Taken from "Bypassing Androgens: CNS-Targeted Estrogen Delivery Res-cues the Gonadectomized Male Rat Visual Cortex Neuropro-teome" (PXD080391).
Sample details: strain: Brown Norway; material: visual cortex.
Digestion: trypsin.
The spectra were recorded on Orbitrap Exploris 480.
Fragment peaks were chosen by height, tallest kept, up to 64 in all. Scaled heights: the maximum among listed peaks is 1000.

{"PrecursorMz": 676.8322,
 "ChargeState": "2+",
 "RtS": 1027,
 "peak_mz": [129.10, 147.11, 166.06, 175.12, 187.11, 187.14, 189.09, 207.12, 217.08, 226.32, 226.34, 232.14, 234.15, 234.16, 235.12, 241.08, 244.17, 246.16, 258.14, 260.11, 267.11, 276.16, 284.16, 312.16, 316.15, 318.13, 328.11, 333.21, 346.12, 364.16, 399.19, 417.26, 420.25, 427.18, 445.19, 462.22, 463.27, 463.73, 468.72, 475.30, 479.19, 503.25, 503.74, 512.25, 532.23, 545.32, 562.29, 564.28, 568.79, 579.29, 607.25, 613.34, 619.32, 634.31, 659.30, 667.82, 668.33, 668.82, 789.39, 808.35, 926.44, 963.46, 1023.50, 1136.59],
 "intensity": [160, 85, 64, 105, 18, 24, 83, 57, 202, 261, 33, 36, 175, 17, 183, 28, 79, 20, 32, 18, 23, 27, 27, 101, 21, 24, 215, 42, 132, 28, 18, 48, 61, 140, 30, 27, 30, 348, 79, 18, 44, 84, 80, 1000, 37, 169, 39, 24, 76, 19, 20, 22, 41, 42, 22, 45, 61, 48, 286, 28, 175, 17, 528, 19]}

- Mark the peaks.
  175.12 y_1 +R | 232.14 y_2 +G | 417.26 y_4 +GK | 545.32 y_5 +Q | 789.39 y_7 +ED | 926.44 y_8 +H | 463.73 y_8^2 | 1023.50 y_9 +P | 512.25 y_9^2 | 1136.59 y_10 +L | 568.79 y_10^2 | 619.32 y_11^2 +T | 217.08 b_2 +DT | 564.28 b_5 +LPH | 808.35 b_7 +ED | 503.25 y_9-18^2 | 503.74 y_9-17^2 | 312.16 b_3-18 | 189.09 a_2 | 667.82 precursor-18^2 | 207.12 PH-28 internal | 235.12 PH internal | 267.11 HE internal | 364.16 PHE internal | 479.19 PHED internal | 607.25 PHEDQ internal | 668.33 precursor-18^2 isotope

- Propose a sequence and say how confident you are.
  DTLPHEDQGKGR
Reliability: 99%
Other possibilities: nothing close

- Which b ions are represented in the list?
  b2, b5 and b7.

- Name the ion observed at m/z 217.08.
  Peak at m/z 217.08, assigned b_2: the first 2 residues (DT), charge 1+.